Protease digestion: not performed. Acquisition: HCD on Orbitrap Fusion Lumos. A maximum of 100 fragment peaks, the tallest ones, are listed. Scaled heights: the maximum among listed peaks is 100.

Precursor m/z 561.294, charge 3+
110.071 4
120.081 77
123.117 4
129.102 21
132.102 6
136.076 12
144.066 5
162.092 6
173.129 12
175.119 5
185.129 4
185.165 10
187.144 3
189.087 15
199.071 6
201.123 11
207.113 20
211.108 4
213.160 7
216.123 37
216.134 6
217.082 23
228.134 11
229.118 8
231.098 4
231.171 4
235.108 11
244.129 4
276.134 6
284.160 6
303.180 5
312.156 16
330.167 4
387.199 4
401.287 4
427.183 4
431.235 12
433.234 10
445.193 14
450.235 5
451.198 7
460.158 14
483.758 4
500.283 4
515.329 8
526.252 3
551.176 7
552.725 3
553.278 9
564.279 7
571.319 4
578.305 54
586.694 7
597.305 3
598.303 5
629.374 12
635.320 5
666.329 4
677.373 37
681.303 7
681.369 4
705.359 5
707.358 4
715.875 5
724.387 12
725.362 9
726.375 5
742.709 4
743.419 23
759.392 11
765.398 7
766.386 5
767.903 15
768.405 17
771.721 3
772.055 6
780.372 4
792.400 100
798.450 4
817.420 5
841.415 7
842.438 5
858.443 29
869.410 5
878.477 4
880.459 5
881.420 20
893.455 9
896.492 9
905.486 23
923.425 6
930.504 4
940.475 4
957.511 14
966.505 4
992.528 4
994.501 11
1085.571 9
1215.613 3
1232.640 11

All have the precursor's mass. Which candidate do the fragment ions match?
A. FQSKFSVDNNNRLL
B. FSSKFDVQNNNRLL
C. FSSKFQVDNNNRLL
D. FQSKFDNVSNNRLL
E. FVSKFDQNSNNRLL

Result: C, FSSKFQVDNNNRLL. Count the b and y ions that match: 10 for A, 12 for B, 15 for C, 6 for D and 5 for E.

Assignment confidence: 0.99
Fragment matches:
mz,ion
120.081,imm(F)
132.102,y1+
207.113,a2+
235.108,b2+
401.287,y3+
450.235,b4+
515.329,y4+
597.305,b5+
629.374,y5+
707.358,b6-H2O+
715.875,y12-NH3++
724.387,y12++
725.362,b6+
743.419,y6+
759.392,y13-NH3++
767.903,y13++
768.405,y13++ iso1
841.415,y7-NH3+
858.443,y7+
957.511,y8+
1085.571,y9+
1215.613,y10-NH3+
1232.640,y10+